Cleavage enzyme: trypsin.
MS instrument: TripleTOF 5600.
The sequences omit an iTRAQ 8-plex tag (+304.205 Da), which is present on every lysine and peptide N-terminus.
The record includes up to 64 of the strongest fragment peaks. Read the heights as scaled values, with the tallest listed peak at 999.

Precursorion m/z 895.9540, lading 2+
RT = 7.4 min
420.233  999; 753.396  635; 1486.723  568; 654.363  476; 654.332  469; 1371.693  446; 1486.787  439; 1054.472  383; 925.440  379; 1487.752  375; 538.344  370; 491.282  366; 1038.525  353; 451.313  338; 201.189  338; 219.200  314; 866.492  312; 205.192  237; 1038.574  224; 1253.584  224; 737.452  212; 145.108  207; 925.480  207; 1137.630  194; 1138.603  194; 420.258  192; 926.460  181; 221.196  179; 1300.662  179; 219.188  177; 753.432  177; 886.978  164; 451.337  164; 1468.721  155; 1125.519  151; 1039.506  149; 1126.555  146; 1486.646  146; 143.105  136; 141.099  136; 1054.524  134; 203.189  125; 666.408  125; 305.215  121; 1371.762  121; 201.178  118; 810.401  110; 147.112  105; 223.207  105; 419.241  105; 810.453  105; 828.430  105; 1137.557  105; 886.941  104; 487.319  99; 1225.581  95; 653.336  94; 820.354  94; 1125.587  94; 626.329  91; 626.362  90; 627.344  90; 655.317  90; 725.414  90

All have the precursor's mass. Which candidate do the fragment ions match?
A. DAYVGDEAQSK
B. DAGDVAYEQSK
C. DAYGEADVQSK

DAYVGDEAQSK, labeled A. Tally of matched b and y ions: 15 for A, 9 for B and 10 for C.

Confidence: 99%
Explained peaks: [(420.233, "b1"), (451.313, "y1"), (491.282, "b2"), (538.344, "y2"), (626.329, "a3"), (654.332, "b3"), (666.408, "y3"), (737.452, "y4"), (753.396, "b4"), (866.492, "y5"), (886.978, "prec-H2O++"), (925.440, "b6"), (1038.525, "y7"), (1054.472, "b7"), (1125.519, "b8"), (1225.581, "a9"), (1253.584, "b9"), (1300.662, "y9"), (1371.693, "y10")]